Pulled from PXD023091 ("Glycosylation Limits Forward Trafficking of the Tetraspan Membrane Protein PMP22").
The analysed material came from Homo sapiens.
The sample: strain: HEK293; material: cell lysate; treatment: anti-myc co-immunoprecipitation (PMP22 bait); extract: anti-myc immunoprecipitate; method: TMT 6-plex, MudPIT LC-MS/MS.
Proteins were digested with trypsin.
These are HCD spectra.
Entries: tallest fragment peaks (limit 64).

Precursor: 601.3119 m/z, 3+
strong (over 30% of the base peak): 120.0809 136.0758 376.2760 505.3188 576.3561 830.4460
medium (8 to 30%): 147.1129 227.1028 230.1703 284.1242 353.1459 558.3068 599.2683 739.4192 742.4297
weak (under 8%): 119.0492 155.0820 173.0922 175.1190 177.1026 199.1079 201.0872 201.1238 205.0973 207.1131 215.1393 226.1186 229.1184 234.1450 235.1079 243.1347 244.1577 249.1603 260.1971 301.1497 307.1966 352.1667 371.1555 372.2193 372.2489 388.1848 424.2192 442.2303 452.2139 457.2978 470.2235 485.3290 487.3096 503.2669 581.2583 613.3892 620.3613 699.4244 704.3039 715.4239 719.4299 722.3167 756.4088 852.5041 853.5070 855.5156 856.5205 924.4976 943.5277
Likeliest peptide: FGFPEGSVELYAEK[TMT6plex] (almost certain)
Matched intensity: 70%; Cleavages seen: 8 of 13; Species: Homo sapiens; Order not fixed by the main ion series: F1-G2, P4-S7, V8-E9
Annotation:
120.0809 imm(F)
136.0758 imm(Y)
173.0922 int(AE-CO)
177.1026 a2
199.1079 int(PE-CO)
201.0872 int(AE)
201.1238 int(VE-CO)
205.0973 b2
207.1131 int(YA-CO)
215.1393 int(EL-CO)
227.1028 int(PE)
229.1184 int(VE)
230.1703 cleaved tag
235.1079 int(YA)
243.1347 int(EL)
244.1577 y2-H2O++
284.1242 int(PEG)
352.1667 b3
371.1555 int(PEGS)
376.2760 y1
470.2235 int(PEGSV)
487.3096 y2-H2O
505.3188 y2
576.3561 y3
599.2683 int(PEGSVE)
704.3039 b7-H2O
722.3167 b7
739.4192 y4
852.5041 y5
853.5070 y5 isotope